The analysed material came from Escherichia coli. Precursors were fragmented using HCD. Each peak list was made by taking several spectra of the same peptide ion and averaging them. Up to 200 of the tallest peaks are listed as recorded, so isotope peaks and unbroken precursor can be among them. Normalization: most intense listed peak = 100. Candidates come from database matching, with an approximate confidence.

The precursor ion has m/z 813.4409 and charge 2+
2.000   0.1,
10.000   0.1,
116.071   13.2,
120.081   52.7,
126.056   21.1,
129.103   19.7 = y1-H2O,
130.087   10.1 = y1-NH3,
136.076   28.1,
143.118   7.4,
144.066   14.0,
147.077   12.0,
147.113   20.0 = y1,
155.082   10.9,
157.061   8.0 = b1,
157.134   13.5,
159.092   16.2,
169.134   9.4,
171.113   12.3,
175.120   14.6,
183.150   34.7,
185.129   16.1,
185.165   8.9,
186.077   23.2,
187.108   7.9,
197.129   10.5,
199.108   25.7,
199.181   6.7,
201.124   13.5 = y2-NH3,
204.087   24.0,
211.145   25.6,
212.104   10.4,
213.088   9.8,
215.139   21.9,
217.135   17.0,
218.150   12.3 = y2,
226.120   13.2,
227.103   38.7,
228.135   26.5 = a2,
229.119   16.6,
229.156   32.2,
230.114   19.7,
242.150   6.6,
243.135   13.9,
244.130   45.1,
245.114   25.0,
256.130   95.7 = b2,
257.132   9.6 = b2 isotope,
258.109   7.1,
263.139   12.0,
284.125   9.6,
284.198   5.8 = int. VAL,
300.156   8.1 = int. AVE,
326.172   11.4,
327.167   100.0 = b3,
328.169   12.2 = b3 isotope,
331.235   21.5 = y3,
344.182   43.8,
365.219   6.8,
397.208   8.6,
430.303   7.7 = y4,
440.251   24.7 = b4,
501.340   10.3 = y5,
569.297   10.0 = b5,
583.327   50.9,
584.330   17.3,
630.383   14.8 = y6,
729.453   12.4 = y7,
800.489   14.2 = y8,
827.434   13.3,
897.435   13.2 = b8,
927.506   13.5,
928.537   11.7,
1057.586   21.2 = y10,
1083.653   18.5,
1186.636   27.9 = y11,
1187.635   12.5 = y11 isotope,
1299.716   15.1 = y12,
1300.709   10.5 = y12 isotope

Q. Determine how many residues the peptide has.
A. It contains 15 residues.

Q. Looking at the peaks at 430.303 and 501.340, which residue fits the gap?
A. Spacing 71.037 -> alanine (A), residue mass 71.037.

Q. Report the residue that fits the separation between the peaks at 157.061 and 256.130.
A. It works out to 99.069, which fits valine (V) (residue mass 99.068).

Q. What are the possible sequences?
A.
#1 (+42.01)-NVALEEQAVEAVLAK | near certain

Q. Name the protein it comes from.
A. Trigger factor (tig, P0A850), residues 400 to 414.

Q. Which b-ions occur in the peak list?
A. b1, b2, b3, b4, b5 and b8.

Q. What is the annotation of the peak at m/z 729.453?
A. m/z 729.453 represents y7, namely the last 7 residues (VEAVLAK), charge 1+.